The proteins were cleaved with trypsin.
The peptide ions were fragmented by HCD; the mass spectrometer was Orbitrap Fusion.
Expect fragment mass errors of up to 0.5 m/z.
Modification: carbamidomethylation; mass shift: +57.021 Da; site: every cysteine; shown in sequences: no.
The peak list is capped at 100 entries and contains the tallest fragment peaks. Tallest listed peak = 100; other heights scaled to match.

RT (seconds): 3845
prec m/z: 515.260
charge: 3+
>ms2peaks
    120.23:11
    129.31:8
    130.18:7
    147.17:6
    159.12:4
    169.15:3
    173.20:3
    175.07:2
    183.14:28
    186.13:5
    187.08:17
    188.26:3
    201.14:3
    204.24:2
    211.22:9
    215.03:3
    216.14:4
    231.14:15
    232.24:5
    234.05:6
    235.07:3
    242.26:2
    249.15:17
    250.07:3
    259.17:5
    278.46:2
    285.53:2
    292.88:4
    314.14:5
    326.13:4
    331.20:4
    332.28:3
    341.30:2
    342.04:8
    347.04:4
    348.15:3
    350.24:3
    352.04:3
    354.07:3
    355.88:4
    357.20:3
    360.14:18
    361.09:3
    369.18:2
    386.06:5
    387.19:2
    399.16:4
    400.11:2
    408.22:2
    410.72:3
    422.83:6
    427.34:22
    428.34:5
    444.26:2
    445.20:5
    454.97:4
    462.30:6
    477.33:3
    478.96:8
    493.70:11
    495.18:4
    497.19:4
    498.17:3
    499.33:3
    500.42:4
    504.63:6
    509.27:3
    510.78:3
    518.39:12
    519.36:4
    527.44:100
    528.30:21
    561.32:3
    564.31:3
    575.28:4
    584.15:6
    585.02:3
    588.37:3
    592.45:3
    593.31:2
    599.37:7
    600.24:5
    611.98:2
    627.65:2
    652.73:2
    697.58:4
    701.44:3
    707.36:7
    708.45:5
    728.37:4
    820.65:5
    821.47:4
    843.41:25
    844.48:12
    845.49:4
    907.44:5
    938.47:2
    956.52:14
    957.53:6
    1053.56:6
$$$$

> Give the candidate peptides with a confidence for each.
EFTLPLDEHDLSK
Probability correct: 99%
Other contenders: none

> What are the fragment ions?
y1 147.17, y4 462.30, y6 728.37, y7 843.41, y8 956.52, y9 1053.56, y9(2+) 527.44, b5 588.37, b6 701.44, y2-H2O 216.14, y4-H2O 444.26, y9-H2O(2+) 518.39, b2-H2O 259.17, b3-H2O 360.14, a2 249.15, a3 350.24, immonium F 120.23, b3-H2O 13C 361.09, y7 13C 844.48, y8 13C 957.53

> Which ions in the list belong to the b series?
b5 and b6.

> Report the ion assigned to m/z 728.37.
At m/z 728.37: y6, corresponding to the last 6 residues (EHDLSK), charge 1+.